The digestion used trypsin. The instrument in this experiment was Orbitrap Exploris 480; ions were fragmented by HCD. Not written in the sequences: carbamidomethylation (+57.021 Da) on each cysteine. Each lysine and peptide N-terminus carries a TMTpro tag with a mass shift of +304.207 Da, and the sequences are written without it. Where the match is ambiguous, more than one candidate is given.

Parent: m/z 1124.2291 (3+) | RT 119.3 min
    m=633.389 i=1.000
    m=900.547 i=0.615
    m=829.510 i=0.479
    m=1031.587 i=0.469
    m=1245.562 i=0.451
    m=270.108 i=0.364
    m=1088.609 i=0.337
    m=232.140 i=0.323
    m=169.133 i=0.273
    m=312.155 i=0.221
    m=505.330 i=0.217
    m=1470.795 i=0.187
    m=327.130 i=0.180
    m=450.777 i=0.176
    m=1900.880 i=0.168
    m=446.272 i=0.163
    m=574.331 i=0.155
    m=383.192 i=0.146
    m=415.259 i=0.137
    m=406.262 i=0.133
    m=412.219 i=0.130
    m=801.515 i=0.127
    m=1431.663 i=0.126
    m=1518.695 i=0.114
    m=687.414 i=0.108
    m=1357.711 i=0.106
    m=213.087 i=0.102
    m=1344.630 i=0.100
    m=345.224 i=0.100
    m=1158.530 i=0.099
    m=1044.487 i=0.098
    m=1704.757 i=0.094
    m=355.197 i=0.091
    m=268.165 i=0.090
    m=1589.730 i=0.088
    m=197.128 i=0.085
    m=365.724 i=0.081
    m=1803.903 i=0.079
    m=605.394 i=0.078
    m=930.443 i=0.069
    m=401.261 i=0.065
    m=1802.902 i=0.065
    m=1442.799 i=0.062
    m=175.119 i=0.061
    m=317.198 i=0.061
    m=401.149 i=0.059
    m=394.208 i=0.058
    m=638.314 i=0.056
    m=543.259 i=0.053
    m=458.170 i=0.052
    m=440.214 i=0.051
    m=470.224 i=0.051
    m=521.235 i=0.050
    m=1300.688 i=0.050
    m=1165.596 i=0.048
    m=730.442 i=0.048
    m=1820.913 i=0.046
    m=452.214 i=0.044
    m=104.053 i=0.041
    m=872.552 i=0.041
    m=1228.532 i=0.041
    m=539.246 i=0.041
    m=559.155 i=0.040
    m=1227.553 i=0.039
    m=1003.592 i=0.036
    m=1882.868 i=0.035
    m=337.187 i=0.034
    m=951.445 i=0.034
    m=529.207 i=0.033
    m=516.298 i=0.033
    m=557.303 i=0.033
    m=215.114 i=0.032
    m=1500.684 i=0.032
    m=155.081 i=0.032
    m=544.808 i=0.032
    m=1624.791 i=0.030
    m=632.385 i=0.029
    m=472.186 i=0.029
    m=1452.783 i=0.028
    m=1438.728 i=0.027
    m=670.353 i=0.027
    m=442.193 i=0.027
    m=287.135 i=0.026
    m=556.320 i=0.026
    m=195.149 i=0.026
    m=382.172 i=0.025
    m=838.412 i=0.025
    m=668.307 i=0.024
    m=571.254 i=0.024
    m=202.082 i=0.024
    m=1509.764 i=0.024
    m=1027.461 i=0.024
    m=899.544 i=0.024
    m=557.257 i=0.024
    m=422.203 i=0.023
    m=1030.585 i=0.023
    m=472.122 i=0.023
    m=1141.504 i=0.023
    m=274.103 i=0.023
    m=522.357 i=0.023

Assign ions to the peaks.
* 175.12 = y1 +R
* 232.14 = y2 +G
* 345.22 = y3 +L
* 446.27 = y4 +T
* 574.33 = y5 +Q
* 687.41 = y6 +I
* 930.44 = y7 +Y[Phospho]
* 1044.49 = y8 +N
* 1158.53 = y9 +N
* 1245.56 = y10 +S
* 1344.63 = y11 +V
* 1431.66 = y12 +S
* 1518.70 = y13 +S
* 1589.73 = y14 +A
* 1704.76 = y15 +D
* 1900.88 = y17 +PV
* 406.26 = b1 +T
* 505.33 = b2 +V
* 633.39 = b3 +Q
* 730.44 = b4 +P
* 829.51 = b5 +V
* 900.55 = b6 +A
* 1031.59 = b7 +M
* 1088.61 = b8 +G
* 1300.69 = b10 +PD
* 1357.71 = b11 +G
* 1470.80 = b12 +L
* 215.11 = y2-17
* 556.32 = y5-18
* 557.30 = y5-17
* 1027.46 = y8-17
* 1141.50 = y9-17
* 571.25 = y9-17^2
* 1227.55 = y10-18
* 1228.53 = y10-17
* 1500.68 = y13-18
* 1882.87 = y17-18
* 1452.78 = b12-18
* 605.39 = a3
* 801.52 = a5
* 872.55 = a6
* 1003.59 = a7
* 1442.80 = a12
* 155.08 = internal GP
* 169.13 = internal PV-28
* 197.13 = internal PV
* 202.08 = internal SN
* 213.09 = internal PD
* 268.17 = internal PVA
* 270.11 = internal GPD
* 274.10 = internal DAS
* 312.16 = internal PVD
* 327.13 = internal GPDG
* 383.19 = internal PDGL
* 401.15 = internal MGPD
* 470.22 = internal PVDAS
* 472.12 = internal NNY[Phospho]
* 557.26 = internal PVDASS
* 559.16 = internal SNNY[Phospho]
* 104.05 = imm M

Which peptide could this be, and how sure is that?
TVQPVAMGPDGLPVDASSVSNNY[Phospho]IQTLGR
How sure: 0.99